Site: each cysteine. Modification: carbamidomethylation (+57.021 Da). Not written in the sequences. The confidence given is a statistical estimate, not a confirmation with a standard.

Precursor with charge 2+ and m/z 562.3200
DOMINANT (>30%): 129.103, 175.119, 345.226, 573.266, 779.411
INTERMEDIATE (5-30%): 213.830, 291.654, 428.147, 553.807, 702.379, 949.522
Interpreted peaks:
y1: 175.119
y3: 345.226
y6: 702.379
b6: 779.411
b8: 949.522
p-NH3 2+: 553.807
Proposed sequence: KHRIEDAVR
Posterior probability: 90%
Modifications: none
Chemical formula: C47H82N18O14
Calculated monoisotopic mass: 1122.6258 Da
Precursor error: -0.3 ppm
Share of listed intensity explained: 70%
Backbone bonds with an ion: 3 of 8
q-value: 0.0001
Neutral mass: 1122.625 Da
Order not shown by the fragments: K1-R3, I4-D6, A7-V8

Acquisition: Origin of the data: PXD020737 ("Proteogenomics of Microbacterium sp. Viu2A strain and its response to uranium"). Taxon: Microbacterium sp. Experimental condition: strain: Viu2A. The protein sample was treated with trypsin for digestion. Source instrument: Q Exactive HF.